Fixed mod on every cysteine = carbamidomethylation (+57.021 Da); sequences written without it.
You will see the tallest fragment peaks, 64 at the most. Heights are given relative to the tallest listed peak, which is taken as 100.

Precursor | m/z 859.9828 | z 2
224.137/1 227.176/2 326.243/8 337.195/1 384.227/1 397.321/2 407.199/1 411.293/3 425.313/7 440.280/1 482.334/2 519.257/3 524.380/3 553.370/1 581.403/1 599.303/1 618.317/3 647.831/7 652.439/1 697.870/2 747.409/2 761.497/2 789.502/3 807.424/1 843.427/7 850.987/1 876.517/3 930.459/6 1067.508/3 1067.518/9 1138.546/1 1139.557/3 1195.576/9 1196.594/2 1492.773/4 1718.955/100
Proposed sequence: IIVVVGAHSPQVGESAR, 99%
Modified residues: none
Theoretical neutral mass: 1717.9475 Da
Error: +2.1 ppm
Bonds covered: 10 of 16
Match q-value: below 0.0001
Protein match: Bifunctional protein GlmU (glmU, B8GYT1)
Measured neutral mass: 1717.951 Da
Stretches of unproven order: P10-Q11, G13-R17
Fragment ions:
* 1718.955 = prec
* 1067.518 = y10
* 1195.576 = y12
* 326.243 = b3
* 647.831 = y13++
* 843.427 = y8
* 425.313 = b4
* 930.459 = y9
* 1492.773 = y15
* 789.502 = b8
* 618.317 = y6
* 411.293 = internal IVVV
* 876.517 = b9
* 524.380 = b5
* 519.257 = y5
* 761.497 = a8
* 227.176 = b2
* 1138.546 = y11
* 652.439 = b7
* 850.987 = prec-H2O++
* 581.403 = b6

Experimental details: Species of origin: Caulobacter vibrioides NA1000. Recorded for this sample: strain: NA1000; material: whole cells. The digesting enzyme was trypsin. Acquisition was done on timsTOF Pro.